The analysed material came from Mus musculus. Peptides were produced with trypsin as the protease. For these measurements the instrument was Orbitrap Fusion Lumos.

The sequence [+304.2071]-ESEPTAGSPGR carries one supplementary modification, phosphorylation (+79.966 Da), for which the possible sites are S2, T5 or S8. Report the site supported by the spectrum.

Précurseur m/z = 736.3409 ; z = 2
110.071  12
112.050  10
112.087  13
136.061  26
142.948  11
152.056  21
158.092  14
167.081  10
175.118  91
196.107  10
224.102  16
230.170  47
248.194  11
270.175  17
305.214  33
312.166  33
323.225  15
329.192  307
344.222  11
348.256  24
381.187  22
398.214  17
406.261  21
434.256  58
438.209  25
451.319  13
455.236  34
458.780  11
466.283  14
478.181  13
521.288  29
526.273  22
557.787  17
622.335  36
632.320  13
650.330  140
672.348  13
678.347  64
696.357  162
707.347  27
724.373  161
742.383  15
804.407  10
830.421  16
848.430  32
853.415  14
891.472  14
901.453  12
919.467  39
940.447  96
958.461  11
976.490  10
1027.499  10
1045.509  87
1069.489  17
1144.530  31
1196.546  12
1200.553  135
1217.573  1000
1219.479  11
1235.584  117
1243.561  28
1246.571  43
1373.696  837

The peptide is [+304.2071]-ESEPTAGS[+79.9663]PGR, with the modification on S8. What is seen for b5 at 848.430, b6 at 919.467 and b7 at 976.490 fits S8 and does not fit T5. The signal assigned to b3 at 650.330, b5 at 848.430 and b6 at 919.467 is compatible with S8 and not with S2.

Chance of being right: 99%
Interpreted peaks:
329.192: y3
724.373: y8-H3PO4
650.330: b3
940.447: y10-H3PO4
175.118: y1
1045.509: b8-H3PO4
434.256: b1
919.467: b6
622.335: a3
455.236: y5-H3PO4
312.166: y3-NH3
305.214: cleaved tag
848.430: b5
521.288: b2
526.273: y6-H3PO4
406.261: a1
398.214: y4-H3PO4
830.421: b5-H2O
158.092: y1-NH3
853.415: y9-H3PO4
891.472: a6
632.320: b3-H2O
478.181: y4-H2O
112.087: imm. R-NH3
901.453: b6-H2O
976.490: b7